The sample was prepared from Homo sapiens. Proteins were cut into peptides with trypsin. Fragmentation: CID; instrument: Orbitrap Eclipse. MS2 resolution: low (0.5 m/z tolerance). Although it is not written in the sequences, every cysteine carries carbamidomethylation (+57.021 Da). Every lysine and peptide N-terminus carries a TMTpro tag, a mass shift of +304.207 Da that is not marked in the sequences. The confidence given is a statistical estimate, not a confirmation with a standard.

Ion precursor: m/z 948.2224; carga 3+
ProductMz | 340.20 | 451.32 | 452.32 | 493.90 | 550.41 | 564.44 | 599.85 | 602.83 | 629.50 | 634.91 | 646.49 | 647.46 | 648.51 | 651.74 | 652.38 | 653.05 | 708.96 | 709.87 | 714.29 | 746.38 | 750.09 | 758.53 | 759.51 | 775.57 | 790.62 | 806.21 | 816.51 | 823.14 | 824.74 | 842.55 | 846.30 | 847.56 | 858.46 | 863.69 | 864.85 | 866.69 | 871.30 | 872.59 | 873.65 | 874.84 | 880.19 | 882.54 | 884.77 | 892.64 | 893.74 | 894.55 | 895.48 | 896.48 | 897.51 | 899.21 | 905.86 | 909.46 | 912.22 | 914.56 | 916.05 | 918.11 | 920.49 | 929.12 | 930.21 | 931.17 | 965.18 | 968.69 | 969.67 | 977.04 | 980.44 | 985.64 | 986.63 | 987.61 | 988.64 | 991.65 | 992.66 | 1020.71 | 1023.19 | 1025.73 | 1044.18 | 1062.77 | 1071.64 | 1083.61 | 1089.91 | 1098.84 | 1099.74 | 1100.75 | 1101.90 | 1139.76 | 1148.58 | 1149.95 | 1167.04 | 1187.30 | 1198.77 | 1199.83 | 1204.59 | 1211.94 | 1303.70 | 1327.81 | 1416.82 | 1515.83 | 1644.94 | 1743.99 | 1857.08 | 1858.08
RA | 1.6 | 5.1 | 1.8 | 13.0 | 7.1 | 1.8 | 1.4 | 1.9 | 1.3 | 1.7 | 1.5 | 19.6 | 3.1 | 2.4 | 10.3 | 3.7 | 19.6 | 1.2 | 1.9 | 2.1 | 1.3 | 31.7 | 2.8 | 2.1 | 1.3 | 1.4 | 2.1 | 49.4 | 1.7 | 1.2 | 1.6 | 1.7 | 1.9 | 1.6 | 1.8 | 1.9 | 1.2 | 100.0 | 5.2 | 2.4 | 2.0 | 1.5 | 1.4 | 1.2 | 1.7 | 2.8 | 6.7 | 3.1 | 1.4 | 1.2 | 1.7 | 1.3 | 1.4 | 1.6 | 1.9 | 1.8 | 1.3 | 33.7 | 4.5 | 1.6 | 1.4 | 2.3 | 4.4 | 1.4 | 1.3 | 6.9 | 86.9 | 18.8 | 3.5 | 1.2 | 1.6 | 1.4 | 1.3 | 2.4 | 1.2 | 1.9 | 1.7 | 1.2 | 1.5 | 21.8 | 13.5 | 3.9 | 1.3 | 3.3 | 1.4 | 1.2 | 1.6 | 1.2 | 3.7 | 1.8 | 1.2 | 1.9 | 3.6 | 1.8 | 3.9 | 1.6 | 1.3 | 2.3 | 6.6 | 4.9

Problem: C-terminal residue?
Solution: K, lysine.

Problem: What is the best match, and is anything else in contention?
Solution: TNILNSEQVIVEVLPNQPVK 99%

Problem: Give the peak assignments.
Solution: y1 = 451.32, y1+i = 452.32, y6^2 = 493.90, y2 = 550.41, y3 = 647.46, y3+i = 648.51, b9^2 = 652.38, b10^2 = 708.96, b4 = 746.38, b11^2 = 758.53, y4 = 775.57, b12^2 = 823.14, b13^2 = 872.59, b14^2 = 929.12, y6-NH3 = 969.67, y6 = 986.63, y6+i = 987.61, b16-H2O^2 = 1025.73, b17^2 = 1098.84, y7 = 1099.74, y7+i = 1100.75, y8 = 1198.77, y8+i = 1199.83, b9 = 1303.70, b10 = 1416.82, b13 = 1743.99, b14 = 1857.08, b14+i = 1858.08

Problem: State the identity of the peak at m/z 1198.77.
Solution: That peak, m/z 1198.77, is y8: the last 8 residues (VLPNQPVK), charge 1+.

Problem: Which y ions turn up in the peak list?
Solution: y1, y2, y3, y4, y6, y7 and y8.